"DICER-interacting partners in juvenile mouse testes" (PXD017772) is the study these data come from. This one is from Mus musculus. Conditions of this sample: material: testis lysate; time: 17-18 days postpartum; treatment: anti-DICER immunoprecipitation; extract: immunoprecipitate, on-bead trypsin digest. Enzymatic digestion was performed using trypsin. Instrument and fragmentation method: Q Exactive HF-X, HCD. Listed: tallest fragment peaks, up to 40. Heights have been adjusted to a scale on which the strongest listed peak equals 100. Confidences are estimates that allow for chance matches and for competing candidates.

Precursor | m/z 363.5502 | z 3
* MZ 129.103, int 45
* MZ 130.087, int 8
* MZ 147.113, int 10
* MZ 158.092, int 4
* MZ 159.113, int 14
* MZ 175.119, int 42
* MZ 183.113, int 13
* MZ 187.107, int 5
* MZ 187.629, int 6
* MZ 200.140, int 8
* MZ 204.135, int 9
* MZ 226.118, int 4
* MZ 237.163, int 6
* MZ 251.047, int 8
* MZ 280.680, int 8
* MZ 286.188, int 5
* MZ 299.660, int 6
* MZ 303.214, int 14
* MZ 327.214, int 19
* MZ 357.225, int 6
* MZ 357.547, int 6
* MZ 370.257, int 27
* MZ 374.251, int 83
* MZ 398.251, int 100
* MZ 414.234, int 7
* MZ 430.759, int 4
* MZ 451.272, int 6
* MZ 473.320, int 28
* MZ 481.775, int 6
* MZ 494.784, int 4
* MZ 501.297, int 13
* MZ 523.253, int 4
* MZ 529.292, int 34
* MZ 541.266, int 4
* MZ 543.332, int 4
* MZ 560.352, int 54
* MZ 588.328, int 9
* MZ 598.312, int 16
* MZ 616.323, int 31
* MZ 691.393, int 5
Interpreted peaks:
158.092 y(1)-NH3
159.113 internal SV-CO
175.119 y(1)
187.107 internal SV
187.629 y(3)^2+
200.140 internal AK
237.163 y(4)^2+
280.680 y(5)^2+
286.188 y(2)-NH3
299.660 b(6)-H2O^2+
303.214 y(2)
327.214 b(3)
357.225 y(3)-NH3
357.547 prec-H2O^3+
370.257 a(4)
374.251 y(3)
398.251 b(4)
473.320 y(4)
501.297 a(5)
529.292 b(5)
560.352 y(5)
588.328 a(6)
598.312 b(6)-H2O
616.323 b(6)
691.393 y(6)
Sequence: RVAAMSVAKR (confidence 99%)
Modifications: none | Share of listed intensity explained: 80% | Backbone bonds with an ion: 7 of 9 | Observed mass: 1087.629 Da | Order not fixed by the main ion series: R1-A3